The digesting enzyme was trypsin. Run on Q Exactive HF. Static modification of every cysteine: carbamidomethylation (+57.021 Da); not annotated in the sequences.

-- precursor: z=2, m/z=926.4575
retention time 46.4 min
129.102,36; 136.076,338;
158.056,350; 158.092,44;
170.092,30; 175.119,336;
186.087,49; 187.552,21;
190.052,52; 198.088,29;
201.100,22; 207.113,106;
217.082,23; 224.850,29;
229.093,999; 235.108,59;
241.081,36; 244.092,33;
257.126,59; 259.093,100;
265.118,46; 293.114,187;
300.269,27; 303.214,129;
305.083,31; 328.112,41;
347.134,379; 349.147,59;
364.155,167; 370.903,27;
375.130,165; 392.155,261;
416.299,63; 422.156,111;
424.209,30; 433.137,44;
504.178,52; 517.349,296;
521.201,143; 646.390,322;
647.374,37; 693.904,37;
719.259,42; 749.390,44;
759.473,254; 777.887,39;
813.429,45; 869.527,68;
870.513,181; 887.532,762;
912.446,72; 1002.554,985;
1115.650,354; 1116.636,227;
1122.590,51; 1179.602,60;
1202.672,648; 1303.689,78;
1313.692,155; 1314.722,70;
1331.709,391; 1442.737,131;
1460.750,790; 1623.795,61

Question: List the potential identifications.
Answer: [Carbamyl]-NAYEESLDQLETLKR [very likely, 90%]

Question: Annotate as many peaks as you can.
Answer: 136.076 is Y immonium, 158.056 is b1, 158.092 is y1-NH3, 175.119 is y1, 201.100 is a2, 207.113 is internal-AY-CO, 217.082 is internal-ES, 229.093 is b2, 235.108 is internal-AY, 241.081 is internal-EE-H2O, 244.092 is internal-DQ, 259.093 is internal-EE, 265.118 is internal-YE-CO, 293.114 is internal-YE, 303.214 is y2, 364.155 is a3, 375.130 is b3-NH3, 392.155 is b3, 416.299 is y3, 422.156 is internal-YEE, 504.178 is b4-NH3, 517.349 is y4, 521.201 is b4, 646.390 is y5, 719.259 is b6-H2O, 759.473 is y6, 869.527 is y7-H2O, 870.513 is y7-NH3, 887.532 is y7, 1002.554 is y8, 1115.650 is y9, 1202.672 is y10, 1313.692 is y11-H2O, 1331.709 is y11, 1442.737 is y12-H2O, 1460.750 is y12, 1623.795 is y13